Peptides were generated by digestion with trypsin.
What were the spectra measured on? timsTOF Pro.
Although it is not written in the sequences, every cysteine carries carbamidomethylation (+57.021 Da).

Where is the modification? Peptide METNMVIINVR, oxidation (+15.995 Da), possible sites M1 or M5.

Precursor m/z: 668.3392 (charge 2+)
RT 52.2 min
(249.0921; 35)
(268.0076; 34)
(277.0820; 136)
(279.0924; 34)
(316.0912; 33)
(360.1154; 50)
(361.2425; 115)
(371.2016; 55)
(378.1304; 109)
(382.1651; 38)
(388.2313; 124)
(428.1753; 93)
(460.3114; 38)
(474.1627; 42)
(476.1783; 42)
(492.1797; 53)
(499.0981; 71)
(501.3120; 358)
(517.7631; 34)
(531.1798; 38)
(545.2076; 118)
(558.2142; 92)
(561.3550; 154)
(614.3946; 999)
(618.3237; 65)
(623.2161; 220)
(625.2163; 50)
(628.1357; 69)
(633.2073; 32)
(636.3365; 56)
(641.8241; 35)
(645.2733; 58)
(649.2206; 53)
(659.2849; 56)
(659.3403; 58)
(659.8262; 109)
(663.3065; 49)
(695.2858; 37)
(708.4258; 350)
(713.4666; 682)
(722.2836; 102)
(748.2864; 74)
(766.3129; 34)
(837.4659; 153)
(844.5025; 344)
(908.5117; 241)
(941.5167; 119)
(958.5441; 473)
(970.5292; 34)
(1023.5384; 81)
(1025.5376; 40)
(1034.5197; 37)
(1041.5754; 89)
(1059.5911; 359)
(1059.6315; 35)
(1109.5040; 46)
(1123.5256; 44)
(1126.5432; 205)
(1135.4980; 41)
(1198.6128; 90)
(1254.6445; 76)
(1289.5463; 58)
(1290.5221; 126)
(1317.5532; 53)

M1 is the modified position, so the peptide reads M(ox)ETNMVIINVR. The observation of y7 at 844.5025, y8 at 958.5441 and y9 at 1059.5911 is consistent with M1 and inconsistent with M5.

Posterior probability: 0.99
Assignments: 614.3946: y5 | 713.4666: y6 | 958.5441: y8 | 1059.5911: y9 | 501.3120: y4 | 844.5025: y7 | 623.2161: b5 | 277.0820: b2 | 388.2313: y3 | 941.5167: y8-NH3 | 378.1304: b3 | 659.8262: precursor-NH3++ | 722.2836: b6 | 428.1753: b4-CH4SO | 1041.5754: y9-H2O | 659.3403: precursor-H2O++ | 636.3365: precursor-CH4SO++ | 371.2016: y3-NH3 | 492.1797: b4 | 360.1154: b3-H2O | 476.1783: int(ETNM) | 474.1627: b4-H2O | 249.0921: a2